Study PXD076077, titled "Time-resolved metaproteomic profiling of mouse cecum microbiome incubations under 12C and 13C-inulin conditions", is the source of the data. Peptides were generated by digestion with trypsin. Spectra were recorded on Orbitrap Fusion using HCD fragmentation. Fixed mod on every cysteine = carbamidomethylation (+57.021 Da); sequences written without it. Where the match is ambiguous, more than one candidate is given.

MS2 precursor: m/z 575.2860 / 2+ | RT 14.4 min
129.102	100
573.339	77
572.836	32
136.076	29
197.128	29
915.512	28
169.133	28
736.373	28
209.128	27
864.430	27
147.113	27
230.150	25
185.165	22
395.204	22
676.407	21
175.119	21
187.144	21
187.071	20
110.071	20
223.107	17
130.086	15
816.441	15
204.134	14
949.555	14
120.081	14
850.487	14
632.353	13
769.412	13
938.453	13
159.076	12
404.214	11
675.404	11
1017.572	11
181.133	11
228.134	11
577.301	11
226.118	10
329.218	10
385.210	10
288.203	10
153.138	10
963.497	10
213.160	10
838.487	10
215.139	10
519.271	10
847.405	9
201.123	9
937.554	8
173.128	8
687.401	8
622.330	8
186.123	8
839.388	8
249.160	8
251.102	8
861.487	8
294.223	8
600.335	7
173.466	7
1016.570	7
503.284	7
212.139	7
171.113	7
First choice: GEVQNNIGYR (secure)
Mods: none
Molecular formula: C48H76N16O17
Theoretical neutral mass: 1148.5574 Da
Precursor error: +0.0 ppm
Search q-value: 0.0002
Peak identities:
m/z 136.076: Imm-Y
m/z 159.076: a2
m/z 175.119: y1
m/z 187.071: b2
m/z 395.204: y3
m/z 622.330: y5
m/z 736.373: y6
m/z 847.405: y7-NH3
m/z 864.430: y7
m/z 963.497: y8